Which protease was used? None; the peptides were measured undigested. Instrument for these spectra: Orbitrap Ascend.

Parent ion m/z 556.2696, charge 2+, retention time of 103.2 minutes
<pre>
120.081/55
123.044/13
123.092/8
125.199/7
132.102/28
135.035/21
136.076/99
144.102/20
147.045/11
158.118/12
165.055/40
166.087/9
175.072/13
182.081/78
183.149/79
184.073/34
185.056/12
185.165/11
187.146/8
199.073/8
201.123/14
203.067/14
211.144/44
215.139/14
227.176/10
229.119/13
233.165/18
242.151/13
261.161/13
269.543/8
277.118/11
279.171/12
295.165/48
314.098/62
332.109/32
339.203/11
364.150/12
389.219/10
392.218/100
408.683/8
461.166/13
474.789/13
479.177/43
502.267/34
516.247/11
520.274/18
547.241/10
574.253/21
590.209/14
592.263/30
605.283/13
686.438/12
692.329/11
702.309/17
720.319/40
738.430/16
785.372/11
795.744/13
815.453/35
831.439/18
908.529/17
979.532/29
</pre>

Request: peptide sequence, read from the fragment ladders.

In neutral form, the 2+ precursor at m/z 556.2696 has a mass of 1110.525 Da.

y ions read from the C-terminal end; the starting point is water plus a proton (19.018):
y1 182.081: +163.063 = Y
y2 295.165: +113.084 = L/I
y3 392.218: +97.053 = P
y4 520.274: +128.056 = Q
MH+ minus the last y ion: 591.26 = a gap, left open

b ions: N-terminus first, starting mass one proton (1.007):
b2 203.067: +202.060 = a gap consistent with A + M, or C + V, or D + S
b3 332.109: +129.042 = E
b4 479.177: +147.068 = F
b5 592.263: +113.086 = L/I
b6 720.319: +128.056 = Q
Interval from the last b ion to the full peptide (MH+ less H2O): 373.20 = a gap, left open

Combined: [202.060 Da]EFLQPLY. These steps give only the mass of each gap. L is written for L/I.

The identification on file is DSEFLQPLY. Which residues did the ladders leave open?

Gap 202.060 -> DS (202.059)
The peptide's calculated mass is 1110.523 Da.

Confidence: 0.99
Annotation: {"y3": 392.218, "immonium Y": 136.076, "int(PL-28)": 183.149, "y1": 182.081, "b3-18": 314.098, "immonium F": 120.081, "y2": 295.165, "int(PL)": 211.144, "b4": 479.177, "b6": 720.319, "y4-18": 502.267, "b3": 332.109, "b5": 592.263, "b5-18": 574.253, "y4": 520.274, "int(FL-28)": 233.165, "b6-18": 702.309, "b2": 203.067, "b4-18": 461.166, "a2": 175.072, "int(LQ)": 242.151, "int(FL)": 261.161, "b2-18": 185.056, "int(SEF)": 364.150, "int(LQP)": 339.203, "int(EF)": 277.118, "a6": 692.329, "int(FLQ)": 389.219}